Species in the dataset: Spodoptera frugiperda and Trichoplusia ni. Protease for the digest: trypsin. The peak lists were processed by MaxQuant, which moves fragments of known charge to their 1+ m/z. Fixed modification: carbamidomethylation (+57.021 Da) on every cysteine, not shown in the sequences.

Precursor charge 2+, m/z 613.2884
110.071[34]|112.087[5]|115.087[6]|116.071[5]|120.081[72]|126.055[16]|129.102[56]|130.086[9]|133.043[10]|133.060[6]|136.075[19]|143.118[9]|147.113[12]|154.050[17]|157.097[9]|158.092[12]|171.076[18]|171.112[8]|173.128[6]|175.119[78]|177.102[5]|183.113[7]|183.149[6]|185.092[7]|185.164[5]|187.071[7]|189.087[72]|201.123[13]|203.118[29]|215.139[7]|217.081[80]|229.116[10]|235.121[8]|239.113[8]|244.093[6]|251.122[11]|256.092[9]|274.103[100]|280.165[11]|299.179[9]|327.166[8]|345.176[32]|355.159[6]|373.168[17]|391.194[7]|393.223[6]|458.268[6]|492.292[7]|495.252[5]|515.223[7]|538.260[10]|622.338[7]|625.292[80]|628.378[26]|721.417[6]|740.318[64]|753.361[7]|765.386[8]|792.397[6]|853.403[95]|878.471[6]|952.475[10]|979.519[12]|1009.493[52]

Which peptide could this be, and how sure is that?
SEGVLDSFTDR - 99%

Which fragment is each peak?
112.087 Imm-R-NH3; 120.081 Imm-F; 129.102 int GV-CO; 157.097 int GV; 158.092 y1-NH3; 175.119 y1; 187.071 int EG; 189.087 a2; 201.123 int LD-CO; 217.081 b2; 229.116 int LD; 256.092 b3-H2O; 274.103 b3; 345.176 a4; 355.159 b4-H2O; 373.168 b4; 391.194 y3; 538.260 y4; 625.292 y5; 740.318 y6; 853.403 y7; 952.475 y8; 1009.493 y9